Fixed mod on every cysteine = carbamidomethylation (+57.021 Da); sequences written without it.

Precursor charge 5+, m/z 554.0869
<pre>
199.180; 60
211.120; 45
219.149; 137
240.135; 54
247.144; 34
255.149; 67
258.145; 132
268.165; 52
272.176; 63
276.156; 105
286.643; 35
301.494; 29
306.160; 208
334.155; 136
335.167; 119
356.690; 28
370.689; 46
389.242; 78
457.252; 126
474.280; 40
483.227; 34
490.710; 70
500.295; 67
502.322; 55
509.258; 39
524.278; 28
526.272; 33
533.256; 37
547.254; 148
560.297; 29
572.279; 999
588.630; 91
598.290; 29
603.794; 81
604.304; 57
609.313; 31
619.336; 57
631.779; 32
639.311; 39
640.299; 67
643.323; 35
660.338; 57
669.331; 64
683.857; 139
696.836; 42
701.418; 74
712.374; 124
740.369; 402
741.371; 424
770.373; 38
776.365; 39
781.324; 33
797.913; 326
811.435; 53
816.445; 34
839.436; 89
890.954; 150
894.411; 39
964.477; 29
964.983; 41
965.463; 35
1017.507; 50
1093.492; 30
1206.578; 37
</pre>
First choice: ARATGDPAVFWLDEGRAHDAQLIEK (99%)
Modifications: none | Theoretical neutral mass: 2765.3885 Da | Mass error: +3.5 ppm | Intensity explained: 70% | Bonds covered: 15 of 24 | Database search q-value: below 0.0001 | Neutral mass: 2765.398 Da | Residues the ladder does not order: A1-G5, G15-H18, A20-Q21, E24-K25
Matched peaks: 211.120 b2-NH3 | 219.149 internal-VF-CO | 247.144 internal-VF | 258.145 y2-H2O | 268.165 internal-PAV | 276.156 y2 | 286.643 b6 2+ | 306.160 internal-FW-CO | 334.155 internal-FW | 335.167 b7 2+ | 370.689 b8 2+ | 389.242 y3 | 457.252 b5 | 502.322 y4 | 572.279 b6 | 619.336 y11 2+ | 643.323 y16 3+ | 669.331 b7 | 683.857 y12 2+ | 701.418 y6 | 712.374 a8 | 740.369 b8 | 741.371 y13 2+ | 797.913 y14 2+ | 816.445 y7 | 839.436 b9 | 890.954 y15 2+

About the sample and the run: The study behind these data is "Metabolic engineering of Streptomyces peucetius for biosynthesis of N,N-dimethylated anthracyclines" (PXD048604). The sample was sourced from Streptomyces peucetius subsp. caesius. Digest: trypsin. Acquired on Q Exactive HF with HCD.